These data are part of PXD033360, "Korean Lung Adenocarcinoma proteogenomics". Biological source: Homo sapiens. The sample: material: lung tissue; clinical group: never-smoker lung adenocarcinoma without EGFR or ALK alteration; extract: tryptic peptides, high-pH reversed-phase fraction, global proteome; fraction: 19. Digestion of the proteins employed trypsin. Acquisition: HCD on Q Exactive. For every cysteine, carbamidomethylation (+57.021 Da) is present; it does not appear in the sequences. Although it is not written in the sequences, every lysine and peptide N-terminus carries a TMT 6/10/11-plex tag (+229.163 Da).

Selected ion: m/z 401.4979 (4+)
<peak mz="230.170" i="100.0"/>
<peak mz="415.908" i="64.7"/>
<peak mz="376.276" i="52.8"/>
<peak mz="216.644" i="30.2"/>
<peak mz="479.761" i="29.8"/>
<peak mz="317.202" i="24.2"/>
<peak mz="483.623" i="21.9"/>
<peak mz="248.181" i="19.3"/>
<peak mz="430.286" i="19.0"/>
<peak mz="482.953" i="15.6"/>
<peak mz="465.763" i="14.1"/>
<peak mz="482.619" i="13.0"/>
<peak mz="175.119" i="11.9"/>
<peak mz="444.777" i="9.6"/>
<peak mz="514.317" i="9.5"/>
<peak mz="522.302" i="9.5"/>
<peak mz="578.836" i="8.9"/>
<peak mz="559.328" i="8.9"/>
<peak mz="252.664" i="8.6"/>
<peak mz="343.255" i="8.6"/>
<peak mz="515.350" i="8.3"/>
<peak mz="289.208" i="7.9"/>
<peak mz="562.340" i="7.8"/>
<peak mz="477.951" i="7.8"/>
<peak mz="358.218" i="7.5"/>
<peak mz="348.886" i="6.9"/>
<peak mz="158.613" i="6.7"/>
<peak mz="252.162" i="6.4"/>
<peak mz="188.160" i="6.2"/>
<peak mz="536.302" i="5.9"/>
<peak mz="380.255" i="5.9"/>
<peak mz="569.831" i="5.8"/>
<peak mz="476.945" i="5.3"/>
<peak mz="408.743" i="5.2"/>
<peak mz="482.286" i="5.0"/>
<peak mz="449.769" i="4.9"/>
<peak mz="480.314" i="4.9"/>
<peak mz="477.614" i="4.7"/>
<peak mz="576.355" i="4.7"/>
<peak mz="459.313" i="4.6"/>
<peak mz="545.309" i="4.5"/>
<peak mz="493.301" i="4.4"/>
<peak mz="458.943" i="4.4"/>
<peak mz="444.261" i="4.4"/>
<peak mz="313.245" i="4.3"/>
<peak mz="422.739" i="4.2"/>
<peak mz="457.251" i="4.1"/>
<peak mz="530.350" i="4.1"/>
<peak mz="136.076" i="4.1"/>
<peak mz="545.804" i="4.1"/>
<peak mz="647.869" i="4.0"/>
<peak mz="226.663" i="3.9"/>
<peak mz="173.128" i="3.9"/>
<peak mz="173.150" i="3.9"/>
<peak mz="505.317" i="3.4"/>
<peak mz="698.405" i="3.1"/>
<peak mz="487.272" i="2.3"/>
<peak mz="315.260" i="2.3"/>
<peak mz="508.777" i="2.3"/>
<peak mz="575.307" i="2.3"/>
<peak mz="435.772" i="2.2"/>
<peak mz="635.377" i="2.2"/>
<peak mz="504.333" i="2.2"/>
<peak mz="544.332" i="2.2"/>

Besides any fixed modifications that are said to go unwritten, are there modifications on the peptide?
No, none.

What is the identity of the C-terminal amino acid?
K (lysine).

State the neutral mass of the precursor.
1601.962 Da; that is (m/z − 1.00728) times 4.

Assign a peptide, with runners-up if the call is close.
1) SLERENIRK	confident, 99%

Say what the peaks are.
- y(1), 376.276
- y(4)^2, 380.255
- y(5)^2, 444.777
- y(6)^3, 348.886
- b(1), 317.202
- b(2), 430.286
- b(3), 559.328
- b(4)^2, 358.218
- b(5)^2, 422.739
- b(6)^2, 479.761
- b(7)^2, 536.302
- y(2)-NH3, 515.350
- y(5)-H2O^2, 435.772
- y(6)-NH3^2, 514.317
- y(7)-NH3^2, 578.836
- y(8)-NH3^2, 635.377
- b(4)-NH3, 698.405
- a(1), 289.208
- intact tag, 230.170